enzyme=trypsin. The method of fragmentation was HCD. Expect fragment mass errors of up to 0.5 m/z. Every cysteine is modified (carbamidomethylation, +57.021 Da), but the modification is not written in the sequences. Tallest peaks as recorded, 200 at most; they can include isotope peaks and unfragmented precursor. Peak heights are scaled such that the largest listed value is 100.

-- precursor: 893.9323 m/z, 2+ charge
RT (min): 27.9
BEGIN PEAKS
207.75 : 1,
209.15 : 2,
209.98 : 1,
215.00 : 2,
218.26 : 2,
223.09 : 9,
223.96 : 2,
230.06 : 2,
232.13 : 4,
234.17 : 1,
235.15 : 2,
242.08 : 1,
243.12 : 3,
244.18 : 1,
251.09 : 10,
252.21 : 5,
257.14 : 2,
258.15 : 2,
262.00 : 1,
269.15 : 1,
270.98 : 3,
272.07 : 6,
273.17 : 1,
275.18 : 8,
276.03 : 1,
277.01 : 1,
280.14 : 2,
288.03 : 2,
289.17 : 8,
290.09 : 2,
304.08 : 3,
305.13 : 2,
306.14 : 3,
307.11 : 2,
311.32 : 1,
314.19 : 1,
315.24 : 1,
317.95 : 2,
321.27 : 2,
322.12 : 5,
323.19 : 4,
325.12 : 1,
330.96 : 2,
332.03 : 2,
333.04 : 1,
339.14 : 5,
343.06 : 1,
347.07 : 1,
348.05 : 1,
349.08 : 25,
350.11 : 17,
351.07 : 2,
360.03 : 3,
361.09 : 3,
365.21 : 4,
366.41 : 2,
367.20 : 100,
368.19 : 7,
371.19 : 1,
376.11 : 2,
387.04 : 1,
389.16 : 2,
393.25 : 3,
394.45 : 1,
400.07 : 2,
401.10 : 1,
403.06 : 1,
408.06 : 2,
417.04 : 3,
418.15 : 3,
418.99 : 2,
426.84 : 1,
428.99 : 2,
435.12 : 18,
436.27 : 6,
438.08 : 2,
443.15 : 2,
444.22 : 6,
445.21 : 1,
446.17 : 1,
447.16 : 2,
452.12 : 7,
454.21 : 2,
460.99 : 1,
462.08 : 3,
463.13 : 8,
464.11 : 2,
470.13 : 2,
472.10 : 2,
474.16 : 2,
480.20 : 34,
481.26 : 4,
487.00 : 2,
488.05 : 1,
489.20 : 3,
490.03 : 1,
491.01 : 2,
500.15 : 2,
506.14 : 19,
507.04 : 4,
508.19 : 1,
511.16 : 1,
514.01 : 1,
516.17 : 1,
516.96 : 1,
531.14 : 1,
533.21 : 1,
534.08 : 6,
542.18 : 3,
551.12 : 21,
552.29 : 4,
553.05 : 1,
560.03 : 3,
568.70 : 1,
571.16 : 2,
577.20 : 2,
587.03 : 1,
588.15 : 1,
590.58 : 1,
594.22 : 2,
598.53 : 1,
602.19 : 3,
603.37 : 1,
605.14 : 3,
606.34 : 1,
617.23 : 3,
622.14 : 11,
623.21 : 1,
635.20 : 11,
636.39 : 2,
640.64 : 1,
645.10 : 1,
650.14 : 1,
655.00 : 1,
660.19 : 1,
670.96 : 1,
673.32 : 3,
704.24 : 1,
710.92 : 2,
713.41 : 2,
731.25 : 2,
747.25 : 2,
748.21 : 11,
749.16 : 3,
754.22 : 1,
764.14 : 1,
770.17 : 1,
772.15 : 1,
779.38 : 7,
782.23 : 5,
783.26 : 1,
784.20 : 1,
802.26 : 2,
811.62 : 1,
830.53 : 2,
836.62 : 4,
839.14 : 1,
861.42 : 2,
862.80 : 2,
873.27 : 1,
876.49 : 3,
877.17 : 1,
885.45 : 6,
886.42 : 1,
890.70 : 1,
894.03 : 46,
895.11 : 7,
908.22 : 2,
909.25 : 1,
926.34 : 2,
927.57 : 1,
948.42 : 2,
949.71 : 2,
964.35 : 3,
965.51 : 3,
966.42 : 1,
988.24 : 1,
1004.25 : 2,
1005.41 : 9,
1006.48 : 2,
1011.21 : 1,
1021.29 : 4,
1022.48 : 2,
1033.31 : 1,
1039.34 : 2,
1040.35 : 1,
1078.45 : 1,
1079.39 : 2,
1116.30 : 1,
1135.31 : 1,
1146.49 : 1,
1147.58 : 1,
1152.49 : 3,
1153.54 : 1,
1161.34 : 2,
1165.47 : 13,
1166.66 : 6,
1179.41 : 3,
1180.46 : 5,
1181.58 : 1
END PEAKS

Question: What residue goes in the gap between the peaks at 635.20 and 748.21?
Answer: Observed 113.01, residue mass 113.08, matched to leucine or isoleucine (L/I).

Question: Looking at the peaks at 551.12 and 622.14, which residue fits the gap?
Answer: Difference 71.02, in line with alanine (A) (residue mass 71.04).

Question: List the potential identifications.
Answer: DNHIAACGSILEACKK, high

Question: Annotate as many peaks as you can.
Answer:
y2 275.18
y3 435.12
y4 506.14
y5 635.20
y6 748.21
y7 861.42
y8 948.42
y9 1005.41
y10 1165.47
b3 367.20
b4 480.20
b5 551.12
b6 622.14
b7 782.23
b9 926.34
b10 1039.34
b11 1152.49
y3-NH3 418.15
y5-H2O 617.23
y6-NH3 731.25
b3-H2O 349.08
b4-H2O 462.08
b4-NH3 463.13
b5-NH3 534.08
b6-NH3 605.14
b9-H2O 908.22
b10-H2O 1021.29
a4 452.12
b3 isotope 368.19
y3 isotope 436.27
b4-NH3 isotope 464.11
b4 isotope 481.26
y4 isotope 507.04
b5 isotope 552.29
b6-NH3 isotope 606.34
b6 isotope 623.21
y5 isotope 636.39
y6 isotope 749.16
b7 isotope 783.26
y9 isotope 1006.48
b10-H2O isotope 1022.48
b10 isotope 1040.35
b11 isotope 1153.54
y10 isotope 1166.66

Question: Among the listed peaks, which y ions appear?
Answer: y2, y3, y4, y5, y6, y7, y8, y9 and y10.

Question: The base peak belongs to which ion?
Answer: m/z 367.20: b3, the first 3 residues (DNH), charge 1+.